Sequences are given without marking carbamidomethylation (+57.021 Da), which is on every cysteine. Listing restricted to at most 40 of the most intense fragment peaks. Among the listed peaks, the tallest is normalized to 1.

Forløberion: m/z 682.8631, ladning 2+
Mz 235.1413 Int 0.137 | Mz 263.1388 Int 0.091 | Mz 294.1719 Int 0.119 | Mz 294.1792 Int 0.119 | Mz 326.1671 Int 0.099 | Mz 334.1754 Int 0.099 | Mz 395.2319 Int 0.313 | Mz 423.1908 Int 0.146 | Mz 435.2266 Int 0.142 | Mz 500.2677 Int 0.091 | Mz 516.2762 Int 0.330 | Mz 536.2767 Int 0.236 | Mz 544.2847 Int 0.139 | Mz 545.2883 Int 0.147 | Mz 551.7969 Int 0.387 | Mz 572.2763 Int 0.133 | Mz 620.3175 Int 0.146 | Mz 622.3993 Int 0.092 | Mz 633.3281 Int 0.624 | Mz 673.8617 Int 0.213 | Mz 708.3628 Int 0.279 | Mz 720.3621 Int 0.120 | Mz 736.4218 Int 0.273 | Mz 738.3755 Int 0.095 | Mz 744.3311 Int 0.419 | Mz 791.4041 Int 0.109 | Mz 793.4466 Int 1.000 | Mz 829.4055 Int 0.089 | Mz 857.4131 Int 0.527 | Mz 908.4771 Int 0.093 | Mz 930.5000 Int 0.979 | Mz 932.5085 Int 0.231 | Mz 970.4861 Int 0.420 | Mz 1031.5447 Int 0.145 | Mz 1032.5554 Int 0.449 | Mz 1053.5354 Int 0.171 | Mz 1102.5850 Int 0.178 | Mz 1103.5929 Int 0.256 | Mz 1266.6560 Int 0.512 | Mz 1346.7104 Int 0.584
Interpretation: VYATHGDLITFK
Est. probability: 99%
Elemental formula: C64H97N15O18
Calculated mass: 1363.7136 Da
Explained intensity: 66%
Backbone bonds with an ion: 10 of 11
Observed mass: 1363.712 Da
Order not shown by the fragments: F11-K12
Explained peaks: 235.1413 is a2, 263.1388 is b2, 294.1792 is y2, 334.1754 is b3, 395.2319 is y3, 435.2266 is b4, 516.2762 is y9++, 536.2767 is b10++, 544.2847 is a5, 551.7969 is y10++, 572.2763 is b5, 633.3281 is y11++, 673.8617 is precursor-H2O++, 736.4218 is y6, 744.3311 is b7, 793.4466 is y7, 857.4131 is b8, 930.5000 is y8, 970.4861 is b9, 1031.5447 is y9, 1053.5354 is b10-H2O, 1102.5850 is y10

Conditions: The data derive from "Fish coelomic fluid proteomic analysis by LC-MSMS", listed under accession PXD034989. Digestion was done with trypsin. Instrument for these spectra: timsTOF Pro.